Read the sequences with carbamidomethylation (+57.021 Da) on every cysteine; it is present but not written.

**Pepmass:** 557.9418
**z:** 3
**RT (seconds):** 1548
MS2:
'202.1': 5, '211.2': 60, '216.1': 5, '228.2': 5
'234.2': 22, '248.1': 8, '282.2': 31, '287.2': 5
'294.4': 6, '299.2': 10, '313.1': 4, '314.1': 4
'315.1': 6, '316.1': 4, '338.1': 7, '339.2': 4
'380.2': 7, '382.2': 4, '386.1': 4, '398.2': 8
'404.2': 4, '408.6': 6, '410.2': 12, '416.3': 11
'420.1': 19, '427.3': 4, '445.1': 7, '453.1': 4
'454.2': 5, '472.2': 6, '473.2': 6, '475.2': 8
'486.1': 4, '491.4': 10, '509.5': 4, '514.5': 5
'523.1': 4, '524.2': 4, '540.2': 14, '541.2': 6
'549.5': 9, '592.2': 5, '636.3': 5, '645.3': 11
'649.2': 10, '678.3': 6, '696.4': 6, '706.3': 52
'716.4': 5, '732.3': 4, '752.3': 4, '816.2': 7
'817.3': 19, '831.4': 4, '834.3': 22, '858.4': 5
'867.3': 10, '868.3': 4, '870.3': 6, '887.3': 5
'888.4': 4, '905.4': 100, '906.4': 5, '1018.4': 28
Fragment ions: 248.1 -> y2+, 404.2 -> y4+, 475.2 -> y5+, 645.3 -> y7+, 716.4 -> y8+, 202.1 -> b2+, 315.1 -> b3+, 867.3 -> b8-H2O+
Best hit: SNIGHCESAAGIAGVTK (0.90)
Elemental formula: C68H114N22O25S | Protein match: Polyketide synthase PksL (pksL, Q05470) | Residues: 2274-2290 | Taxon: Bacillus subtilis | Precursor neutral mass: 1670.804 Da | Residues whose order the peaks leave open: S1-N2, G4-A9, G11-I12, G14-V15, T16-K17

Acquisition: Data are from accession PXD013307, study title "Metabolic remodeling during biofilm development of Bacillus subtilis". The sample originates from Bacillus subtilis subsp. subtilis NCIB 3610 = ATCC 6051 = DSM 10. Recorded for this sample: strain: NCIB 3610; material: pellicle biofilm cells; time: 32 h. Protease used: trypsin. Precursor fragmentation: HCD. Low-resolution MS/MS; allow 0.5 m/z on fragment masses.